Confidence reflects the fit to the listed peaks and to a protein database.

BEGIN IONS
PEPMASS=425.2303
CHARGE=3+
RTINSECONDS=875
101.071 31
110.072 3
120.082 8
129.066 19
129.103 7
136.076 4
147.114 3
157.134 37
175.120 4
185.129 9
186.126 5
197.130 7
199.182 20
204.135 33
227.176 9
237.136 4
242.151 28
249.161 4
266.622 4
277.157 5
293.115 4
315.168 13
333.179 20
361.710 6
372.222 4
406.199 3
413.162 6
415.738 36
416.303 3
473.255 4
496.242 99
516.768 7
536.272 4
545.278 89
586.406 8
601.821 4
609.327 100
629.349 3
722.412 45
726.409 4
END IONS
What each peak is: y10^2 at 545.278 | a2 at 157.134 | y7^2 at 415.738 | b3 at 242.151 | b2 at 185.129 | imm. F at 120.082 | y9^2 at 516.768 | y11^2 at 601.821 | y1 at 175.120 | y10-18^2 at 536.272 | y6-17 at 726.409 | y6^2 at 372.222 | y8^2 at 473.255
Best hit: ALGSDSPFARPR
Chance of being right: 99%
Modified residues: none | Elemental formula: C55H88N18O17 | Error: +9.1 ppm | Intensity explained: 34% | Backbone bonds with an ion: 7 of 11 | From protein: Cell shape-determining protein MreB (mreB, A0A8S0W1K4) | Position in protein: 88-99 | Organism: Acididesulfobacillus acetoxydans | Observed mass: 1272.669 Da | Order not fixed by the main ion series: P7-P11
Likely also present: GALLYEGK (2+), giving b2 at 129.066 | y1 at 147.114 | y2 at 204.135 | y3 at 333.179 | y4 at 496.242 | y5 at 609.327 | y6 at 722.412

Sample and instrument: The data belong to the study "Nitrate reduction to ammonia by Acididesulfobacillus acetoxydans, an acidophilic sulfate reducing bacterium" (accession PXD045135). This one is from Acididesulfobacillus acetoxydans. Sample conditions: strain: DSM 29876; material: cells; medium: anoxic basal medium with glycerol and yeast extract; time: mid-exponential phase; treatment: nitrate as electron acceptor (20 mM nitrate). Proteins were digested with trypsin. MS2 spectra: HCD, acquired on Orbitrap Exploris 480.